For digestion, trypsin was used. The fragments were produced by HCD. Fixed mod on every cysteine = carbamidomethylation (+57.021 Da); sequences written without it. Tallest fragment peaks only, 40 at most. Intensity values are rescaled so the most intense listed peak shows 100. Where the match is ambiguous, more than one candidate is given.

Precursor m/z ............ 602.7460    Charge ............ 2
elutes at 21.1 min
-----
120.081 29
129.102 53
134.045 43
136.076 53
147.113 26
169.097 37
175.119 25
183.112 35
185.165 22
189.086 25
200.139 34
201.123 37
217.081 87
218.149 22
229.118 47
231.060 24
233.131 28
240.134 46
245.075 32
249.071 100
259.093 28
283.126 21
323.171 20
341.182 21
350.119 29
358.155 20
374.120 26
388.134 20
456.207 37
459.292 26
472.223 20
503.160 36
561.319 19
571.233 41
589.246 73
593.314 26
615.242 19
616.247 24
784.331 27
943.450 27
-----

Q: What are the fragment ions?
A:
134.045 → y(1) +D
249.071 → y(2) +D
350.119 → y(3) +T
589.246 → y(6) +PAA
229.118 → b(2) +ID
616.247 → b(5) +EEE
784.331 → b(7) +PA
231.060 → y(2)-H2O
571.233 → y(6)-H2O
201.123 → a(2)
240.134 → int(PAA)
341.182 → int(PAAT)
374.120 → int(DEE)
388.134 → int(EEE)
456.207 → int(PAATD)
503.160 → int(DEEE)

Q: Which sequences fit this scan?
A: IDEEEPAATDD (prob. 99%)

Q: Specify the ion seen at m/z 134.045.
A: What appears at m/z 134.045 is y(1), namely the last residue (D), charge 1+.

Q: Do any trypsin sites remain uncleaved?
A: Count: 0.

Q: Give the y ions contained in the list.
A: y1, y2, y3 and y6.

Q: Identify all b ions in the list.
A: b2, b5 and b7.